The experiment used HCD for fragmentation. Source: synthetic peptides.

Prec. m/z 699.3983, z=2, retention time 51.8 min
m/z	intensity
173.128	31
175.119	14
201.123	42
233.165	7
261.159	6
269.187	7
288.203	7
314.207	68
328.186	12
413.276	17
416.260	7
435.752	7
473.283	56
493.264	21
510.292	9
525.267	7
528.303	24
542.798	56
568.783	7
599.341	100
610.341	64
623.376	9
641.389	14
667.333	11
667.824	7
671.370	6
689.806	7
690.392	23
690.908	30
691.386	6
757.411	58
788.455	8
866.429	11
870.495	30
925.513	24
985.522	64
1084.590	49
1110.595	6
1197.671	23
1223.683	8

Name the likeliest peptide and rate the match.
SIIVDLFHGQLR, probability 99%

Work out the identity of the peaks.
599.341 y_10^2, 314.207 b_3, 610.341 y_5, 985.522 y_8, 757.411 y_6, 473.283 y_4, 542.798 y_9^2, 1084.590 y_9, 201.123 b_2, 173.128 a_2, 870.495 y_7, 925.513 b_8, 528.303 b_5, 690.392 p-H2O^2, 1197.671 y_10, 493.264 y_8^2, 413.276 b_4, 175.119 y_1, 641.389 b_6, 328.186 int IVD, 623.376 b_6-H2O, 510.292 b_5-H2O, 788.455 b_7, 1223.683 b_11, 416.260 y_3, 435.752 y_7^2, 288.203 y_2, 233.165 int LF-CO, 261.159 int LF, 1110.595 b_10

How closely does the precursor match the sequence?
The calculated m/z equals 699.3986; accordingly, the error equals -0.5 ppm.